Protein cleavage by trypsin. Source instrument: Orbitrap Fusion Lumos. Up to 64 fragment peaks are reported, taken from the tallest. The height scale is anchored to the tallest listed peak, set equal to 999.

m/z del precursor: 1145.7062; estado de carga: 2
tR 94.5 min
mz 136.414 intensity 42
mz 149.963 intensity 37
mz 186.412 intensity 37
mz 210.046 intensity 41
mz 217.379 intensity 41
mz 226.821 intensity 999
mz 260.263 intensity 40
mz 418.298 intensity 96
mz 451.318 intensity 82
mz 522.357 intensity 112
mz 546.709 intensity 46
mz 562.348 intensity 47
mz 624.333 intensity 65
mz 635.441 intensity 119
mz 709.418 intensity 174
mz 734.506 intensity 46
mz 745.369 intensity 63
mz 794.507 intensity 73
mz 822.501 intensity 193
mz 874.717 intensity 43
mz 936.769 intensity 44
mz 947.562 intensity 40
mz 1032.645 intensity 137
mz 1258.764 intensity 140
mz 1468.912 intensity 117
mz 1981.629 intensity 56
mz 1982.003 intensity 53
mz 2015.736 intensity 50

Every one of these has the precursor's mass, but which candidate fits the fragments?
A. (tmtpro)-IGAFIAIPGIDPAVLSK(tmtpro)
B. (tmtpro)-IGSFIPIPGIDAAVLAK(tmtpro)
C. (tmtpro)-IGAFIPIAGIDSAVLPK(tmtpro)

(tmtpro)-IGSFIPIPGIDAAVLAK(tmtpro), listed as B. The b and y ions that match come to 2 for A, 11 for B and 2 for C.

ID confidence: 99%
Peak annotations:
ion	m/z
y(1)	451.318
y(2)	522.357
y(3)	635.441
y(4)	734.506
y(10)	1258.764
y(12)	1468.912
b(1)	418.298
b(3)	562.348
b(4)	709.418
b(5)	822.501
b(7)	1032.645
a(5)	794.507